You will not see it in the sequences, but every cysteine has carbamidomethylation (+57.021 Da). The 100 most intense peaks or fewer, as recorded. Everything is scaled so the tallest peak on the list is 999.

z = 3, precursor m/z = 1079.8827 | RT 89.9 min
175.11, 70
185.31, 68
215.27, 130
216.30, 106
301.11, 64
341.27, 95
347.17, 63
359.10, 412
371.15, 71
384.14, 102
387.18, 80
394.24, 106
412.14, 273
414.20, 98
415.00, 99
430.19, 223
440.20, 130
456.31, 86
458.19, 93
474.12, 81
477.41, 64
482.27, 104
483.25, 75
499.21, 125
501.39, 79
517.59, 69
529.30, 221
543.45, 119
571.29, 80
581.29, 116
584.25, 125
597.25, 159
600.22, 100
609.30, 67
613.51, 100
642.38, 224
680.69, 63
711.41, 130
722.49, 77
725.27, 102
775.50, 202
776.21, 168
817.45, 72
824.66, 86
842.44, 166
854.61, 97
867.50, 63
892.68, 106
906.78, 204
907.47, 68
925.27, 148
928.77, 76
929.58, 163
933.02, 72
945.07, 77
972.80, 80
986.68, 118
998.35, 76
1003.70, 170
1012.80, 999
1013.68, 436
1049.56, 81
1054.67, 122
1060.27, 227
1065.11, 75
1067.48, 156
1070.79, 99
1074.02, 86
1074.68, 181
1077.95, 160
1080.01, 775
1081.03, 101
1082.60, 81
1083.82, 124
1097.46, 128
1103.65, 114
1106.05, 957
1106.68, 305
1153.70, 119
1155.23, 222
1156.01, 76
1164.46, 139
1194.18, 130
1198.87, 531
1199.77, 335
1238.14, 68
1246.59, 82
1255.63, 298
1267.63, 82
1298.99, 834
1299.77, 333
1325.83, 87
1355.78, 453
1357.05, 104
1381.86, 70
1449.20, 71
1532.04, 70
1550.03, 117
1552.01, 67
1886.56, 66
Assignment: ASGVDVISLSVGEPDFDTPDHIKEAAIDAIR (high)
Precursor error: +1.9 ppm
Explained intensity: 34%
Bond coverage: 12 of 30
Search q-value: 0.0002
Residues the ladder does not order: A1-D5, S8-L9, V11-G12, P14-D15, F16-D17, T18-I22, K23-D28, A29-I30
Fragment assignments: 1012.80 is y18^2, 1298.99 is y24^2, 1198.87 is y22^2, 359.10 is y3, 412.14 is b5-H2O, 642.38 is b7, 430.19 is b5, 1155.23 is y21^2, 529.30 is b6, 906.78 is y16^2, 775.50 is y14^2, 1003.70 is y18-H2O^2, 842.44 is b9, 929.58 is b10, 711.41 is b8-H2O or y7-H2O, 543.45 is b12^2, 986.68 is y9, 341.27 is y3-H2O, 456.31 is y4-H2O, 1074.02 is parent-H2O^3, 1082.60 is y10-NH3, 175.11 is y1

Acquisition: The origin of the sample is Methylorubrum extorquens PA1. Recorded for this sample: strain: PA1; material: bacterial cells. Digestion was done with trypsin. Data were collected with HCD fragmentation on Orbitrap Fusion. MS2 resolution: low (0.5 m/z tolerance).